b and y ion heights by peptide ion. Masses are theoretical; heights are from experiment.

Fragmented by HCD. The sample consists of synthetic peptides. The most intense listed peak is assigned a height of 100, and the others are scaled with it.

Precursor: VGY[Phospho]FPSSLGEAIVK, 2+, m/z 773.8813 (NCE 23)
pico m/z 147.1128, int. 6 <y1>
pico m/z 157.0972, int. 2 <b2>
pico m/z 246.1812, int. 8 <y2>
pico m/z 359.2653, int. 3 <y3>
pico m/z 400.1268, int. 44 <b3>
pico m/z 430.3024, int. 6 <y4>
pico m/z 500.7873, int. 8 <y10++>
pico m/z 547.1953, int. 63 <b4>
pico m/z 559.3450, int. 1 <y5>
pico m/z 574.3215, int. 6 <y11++>
pico m/z 616.3665, int. 17 <y6>
pico m/z 644.2480, int. 4 <b5>
pico m/z 695.8364, int. 5 <y12++>
pico m/z 724.3470, int. 10 <y13++>
pico m/z 729.4505, int. 8 <y7>
pico m/z 731.2800, int. 3 <b6>
pico m/z 816.4825, int. 10 <y8>
pico m/z 818.3121, int. 2 <b7>
pico m/z 903.5146, int. 9 <y9>
pico m/z 931.3961, int. 7 <b8>
pico m/z 1000.5673, int. 100 <y10>
pico m/z 1117.4602, int. 3 <b10>
pico m/z 1147.6357, int. 20 <y11>
pico m/z 1188.4973, int. 3 <b11>
pico m/z 1301.5813, int. 5 <b12>
pico m/z 1390.6654, int. 2 <y12>
pico m/z 1400.6498, int. 3 <b13>
pico m/z 1447.6869, int. 1 <y13>

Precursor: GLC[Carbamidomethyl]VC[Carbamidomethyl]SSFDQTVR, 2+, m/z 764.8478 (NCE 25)
pico m/z 171.1128, int. 3 <b2>
pico m/z 175.1190, int. 7 <y1>
pico m/z 274.1874, int. 3 <y2>
pico m/z 331.1435, int. 55 <b3>
pico m/z 375.2350, int. 7 <y3>
pico m/z 430.2119, int. 12 <b4>
pico m/z 503.2936, int. 10 <y4>
pico m/z 550.2455, int. 4 <y9++>
pico m/z 590.2425, int. 7 <b5>
pico m/z 599.7797, int. 1 <y10++>
pico m/z 618.3206, int. 13 <y5>
pico m/z 677.2745, int. 4 <b6>
pico m/z 679.7950, int. 40 <y11++>
pico m/z 736.3370, int. 2 <y12++>
pico m/z 765.3890, int. 100 <y6>
pico m/z 852.4210, int. 26 <y7>
pico m/z 939.4531, int. 48 <y8>
pico m/z 1026.4020, int. 1 <b9>
pico m/z 1099.4836, int. 93 <y9>
pico m/z 1198.5521, int. 37 <y10>
pico m/z 1358.5828, int. 5 <y11>

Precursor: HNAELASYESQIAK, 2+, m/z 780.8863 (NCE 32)
pico m/z 147.1128, int. 18 <y1>
pico m/z 218.1499, int. 36 <y2>
pico m/z 252.1091, int. 100 <b2>
pico m/z 323.1462, int. 20 <b3>
pico m/z 331.2340, int. 18 <y3>
pico m/z 362.1747, int. 1 <b7++>
pico m/z 443.7063, int. 4 <b8++>
pico m/z 452.1888, int. 38 <b4>
pico m/z 459.2926, int. 8 <y4>
pico m/z 508.2276, int. 15 <b9++>
pico m/z 546.3246, int. 27 <y5>
pico m/z 551.7437, int. 8 <b10++>
pico m/z 565.2729, int. 27 <b5>
pico m/z 615.7729, int. 2 <b11++>
pico m/z 636.3100, int. 28 <b6>
pico m/z 672.3149, int. 3 <b12++>
pico m/z 675.3672, int. 13 <y6>
pico m/z 723.3420, int. 23 <b7>
pico m/z 838.4305, int. 12 <y7>
pico m/z 886.4053, int. 16 <b8>
pico m/z 925.4625, int. 35 <y8>
pico m/z 996.4996, int. 43 <y9>
pico m/z 1015.4479, int. 21 <b9>
pico m/z 1102.4800, int. 10 <b10>
pico m/z 1109.5837, int. 26 <y10>
pico m/z 1230.5386, int. 25 <b11>
pico m/z 1238.6263, int. 18 <y11>
pico m/z 1309.6635, int. 46 <y12>
pico m/z 1343.6227, int. 10 <b12>
pico m/z 1414.6598, int. 6 <b13>
pico m/z 1423.7063, int. 34 <y13>

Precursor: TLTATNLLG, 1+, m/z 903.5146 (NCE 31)
pico m/z 189.1234, int. 3 <y2>
pico m/z 215.1390, int. 34 <b2>
pico m/z 302.2074, int. 3 <y3>
pico m/z 316.1867, int. 28 <b3>
pico m/z 387.2238, int. 17 <b4>
pico m/z 488.2715, int. 15 <b5>
pico m/z 602.3144, int. 24 <b6>
pico m/z 715.3985, int. 100 <b7>
pico m/z 828.4825, int. 12 <b8>

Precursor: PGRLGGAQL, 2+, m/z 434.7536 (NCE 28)
pico m/z 132.1019, int. 29 <y1>
pico m/z 155.0815, int. 1 <b2>
pico m/z 260.1605, int. 6 <y2>
pico m/z 269.6584, int. 3 <b6++>
pico m/z 305.1770, int. 29 <b7++>
pico m/z 311.1826, int. 7 <b3>
pico m/z 369.2063, int. 100 <b8++>
pico m/z 424.2667, int. 4 <b4>
pico m/z 481.2881, int. 6 <b5>
pico m/z 538.3096, int. 13 <b6>
pico m/z 609.3467, int. 74 <b7>
pico m/z 714.4257, int. 1 <y7>
pico m/z 737.4053, int. 38 <b8>
pico m/z 771.4471, int. 8 <y8>

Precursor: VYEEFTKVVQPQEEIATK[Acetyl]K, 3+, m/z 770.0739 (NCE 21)
pico m/z 147.1128, int. 3 <y1>
pico m/z 263.1390, int. 21 <b2>
pico m/z 392.1816, int. 6 <b3>
pico m/z 418.2660, int. 6 <y3>
pico m/z 489.3031, int. 9 <y4>
pico m/z 498.7555, int. 5 <b8++>
pico m/z 521.2242, int. 6 <b4>
pico m/z 543.2955, int. 100 <y9++>
pico m/z 548.2897, int. 6 <b9++>
pico m/z 602.3872, int. 8 <y5>
pico m/z 607.3248, int. 10 <y10++>
pico m/z 612.3190, int. 17 <b10++>
pico m/z 656.8590, int. 1 <y11++>
pico m/z 660.8453, int. 3 <b11++>
pico m/z 668.2926, int. 4 <b5>
pico m/z 724.8746, int. 1 <b12++>
pico m/z 731.4298, int. 9 <y6>
pico m/z 789.3959, int. 3 <b13++>
pico m/z 820.9645, int. 12 <y14++>
pico m/z 853.9172, int. 3 <b14++>
pico m/z 860.4724, int. 13 <y7>
pico m/z 894.4987, int. 19 <y15++>
pico m/z 897.4352, int. 3 <b7>
pico m/z 910.4593, int. 1 <b15++>
pico m/z 959.0200, int. 27 <y16++>
pico m/z 988.5309, int. 4 <y8>
pico m/z 996.5037, int. 12 <b8>
pico m/z 1023.5413, int. 77 <y17++>
pico m/z 1085.5837, int. 53 <y9>
pico m/z 1095.5721, int. 18 <b9>
pico m/z 1105.0730, int. 10 <y18++>
pico m/z 1213.6423, int. 4 <y10>
pico m/z 1223.6306, int. 35 <b10>

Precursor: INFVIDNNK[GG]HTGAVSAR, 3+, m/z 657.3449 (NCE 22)
pico m/z 228.1343, int. 33 <b2>
pico m/z 333.1881, int. 2 <y3>
pico m/z 375.2027, int. 27 <b3>
pico m/z 399.7145, int. 1 <y8++>
pico m/z 474.2711, int. 13 <b4>
pico m/z 520.7834, int. 2 <y9++>
pico m/z 560.3151, int. 4 <y6>
pico m/z 577.8049, int. 2 <y10++>
pico m/z 587.3552, int. 3 <b5>
pico m/z 634.8264, int. 14 <y11++>
pico m/z 655.3360, int. 3 <b10++>
pico m/z 661.3628, int. 6 <y7>
pico m/z 692.3398, int. 39 <y12++>
pico m/z 702.3821, int. 2 <b6>
pico m/z 705.8599, int. 2 <b11++>
pico m/z 748.8818, int. 100 <y13++>
pico m/z 769.8892, int. 1 <b13++>
pico m/z 798.4217, int. 61 <y8>
pico m/z 862.9394, int. 4 <b15++>
pico m/z 871.9503, int. 83 <y15++>
pico m/z 928.9717, int. 18 <y16++>

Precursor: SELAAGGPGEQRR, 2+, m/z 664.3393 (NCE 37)
pico m/z 175.1190, int. 31 <y1>
pico m/z 217.0819, int. 100 <b2>
pico m/z 330.1660, int. 61 <b3>
pico m/z 371.7014, int. 12 <y6++>
pico m/z 400.2121, int. 13 <y7++>
pico m/z 401.2031, int. 18 <b4>
pico m/z 428.7228, int. 10 <y8++>
pico m/z 459.2786, int. 13 <y3>
pico m/z 464.2414, int. 14 <y9++>
pico m/z 472.2402, int. 4 <b5>
pico m/z 499.7599, int. 18 <y10++>
pico m/z 556.3020, int. 55 <y11++>
pico m/z 586.2831, int. 6 <b7>
pico m/z 620.8233, int. 4 <y12++>
pico m/z 742.3954, int. 5 <y6>
pico m/z 799.4169, int. 4 <y7>
pico m/z 856.4384, int. 19 <y8>
pico m/z 927.4755, int. 12 <y9>
pico m/z 998.5126, int. 9 <y10>
pico m/z 1153.5596, int. 11 <b12>

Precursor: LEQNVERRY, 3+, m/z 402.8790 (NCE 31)
pico m/z 243.1339, int. 5 <b2>
pico m/z 247.6453, int. 8 <y3++>
pico m/z 312.1666, int. 1 <y4++>
pico m/z 338.1823, int. 4 <y2>
pico m/z 361.7008, int. 2 <y5++>
pico m/z 418.7223, int. 7 <y6++>
pico m/z 482.7516, int. 58 <y7++>
pico m/z 494.2834, int. 6 <y3>
pico m/z 547.2729, int. 100 <y8++>

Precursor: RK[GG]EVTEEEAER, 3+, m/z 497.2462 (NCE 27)
pico m/z 175.1190, int. 14 <y1>
pico m/z 304.1616, int. 13 <y2>
pico m/z 314.1823, int. 13 <b4++>
pico m/z 364.7061, int. 15 <b5++>
pico m/z 375.1987, int. 39 <y3>
pico m/z 429.2274, int. 17 <b6++>
pico m/z 432.1907, int. 10 <y7++>
pico m/z 493.7487, int. 12 <b7++>
pico m/z 504.2412, int. 66 <y4>
pico m/z 528.2889, int. 18 <b3>
pico m/z 627.3573, int. 53 <b4>
pico m/z 633.2839, int. 100 <y5>
pico m/z 728.4050, int. 30 <b5>
pico m/z 762.3264, int. 74 <y6>
pico m/z 857.4476, int. 22 <b6>
pico m/z 863.3741, int. 35 <y7>
pico m/z 986.4902, int. 7 <b7>

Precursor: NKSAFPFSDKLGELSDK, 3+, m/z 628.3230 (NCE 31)
pico m/z 147.1128, int. 19 <y1>
pico m/z 243.1452, int. 1 <b2>
pico m/z 262.1397, int. 8 <y2>
pico m/z 323.1714, int. 3 <b6++>
pico m/z 330.1772, int. 11 <b3>
pico m/z 349.1718, int. 14 <y3>
pico m/z 401.2143, int. 9 <b4>
pico m/z 445.2531, int. 10 <y8++>
pico m/z 462.2558, int. 12 <y4>
pico m/z 502.7666, int. 3 <y9++>
pico m/z 546.2826, int. 9 <y10++>
pico m/z 548.2827, int. 30 <b5>
pico m/z 561.7825, int. 1 <b10++>
pico m/z 591.2985, int. 6 <y5>
pico m/z 618.3246, int. 4 <b11++>
pico m/z 619.8168, int. 7 <y11++>
pico m/z 645.3355, int. 5 <b6>
pico m/z 648.3199, int. 41 <y6>
pico m/z 668.3432, int. 100 <y12++>
pico m/z 711.3566, int. 3 <b13++>
pico m/z 741.8774, int. 26 <y13++>
pico m/z 761.4039, int. 35 <y7>
pico m/z 777.3959, int. 36 <y14++>
pico m/z 792.4039, int. 6 <b7>
pico m/z 820.9119, int. 35 <y15++>
pico m/z 868.9282, int. 2 <b16++>
pico m/z 879.4359, int. 2 <b8>
pico m/z 884.9594, int. 14 <y16++>
pico m/z 889.4989, int. 6 <y8>
pico m/z 994.4629, int. 4 <b9>
pico m/z 1004.5259, int. 6 <y9>
pico m/z 1091.5579, int. 13 <y10>
pico m/z 1238.6263, int. 4 <y11>
pico m/z 1335.6791, int. 9 <y12>